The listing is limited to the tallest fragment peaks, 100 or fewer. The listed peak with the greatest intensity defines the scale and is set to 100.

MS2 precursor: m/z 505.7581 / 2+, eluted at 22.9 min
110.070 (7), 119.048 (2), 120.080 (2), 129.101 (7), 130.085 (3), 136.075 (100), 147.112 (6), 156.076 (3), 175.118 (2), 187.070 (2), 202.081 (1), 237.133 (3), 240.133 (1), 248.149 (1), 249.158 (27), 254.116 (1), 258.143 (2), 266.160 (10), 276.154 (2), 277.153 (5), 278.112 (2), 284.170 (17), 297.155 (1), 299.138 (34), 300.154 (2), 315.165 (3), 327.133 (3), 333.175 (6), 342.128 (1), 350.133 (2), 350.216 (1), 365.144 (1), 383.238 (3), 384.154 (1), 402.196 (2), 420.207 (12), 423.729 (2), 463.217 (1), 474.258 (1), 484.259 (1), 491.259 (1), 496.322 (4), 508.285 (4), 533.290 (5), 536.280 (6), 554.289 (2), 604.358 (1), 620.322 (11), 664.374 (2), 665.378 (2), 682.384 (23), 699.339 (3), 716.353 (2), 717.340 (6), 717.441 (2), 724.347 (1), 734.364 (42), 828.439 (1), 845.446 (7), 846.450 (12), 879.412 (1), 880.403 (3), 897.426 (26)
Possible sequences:
* IYNSLSGEK 99%
Modified residues: none; Elemental formula: C44H71N11O16; Theoretical neutral mass: 1009.5080 Da; Backbone bonds with an ion: 8 of 8; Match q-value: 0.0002; Protein: Cysteine--tRNA ligase (cysS, A5FHM5); Position in protein: 11-19; Measured neutral mass: 1009.502 Da; Order not fixed by the main ion series: none
Peak labels: 136.08 Imm-Y, 734.36 y7, 249.16 a2, 897.43 y8, 420.21 y4, 620.32 y6, 129.10 y1-18, 717.34 y7-17, 147.11 y1, 333.18 y3, 533.29 y5, 277.15 b2, 880.40 y8-17, 315.17 y3-18, 130.09 y1-17, 402.20 y4-18, 716.35 y7-18, 278.11 internal-YN, 187.07 internal-GE, 258.14 y2-18, 276.15 y2, 202.08 internal-NS, 879.41 y8-18, 365.14 internal-YNS
Likely interfering peptide: YYGELVHK [z=2] - 284.17 y2, 327.13 b2, 383.24 y3, 384.15 b3, 496.32 y4, 682.38 y6, 845.45 y7

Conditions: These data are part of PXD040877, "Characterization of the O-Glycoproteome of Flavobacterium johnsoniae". Taxonomy: Flavobacterium johnsoniae UW101. For digestion, trypsin was used. Measurements were performed with Orbitrap Fusion Lumos as the instrument.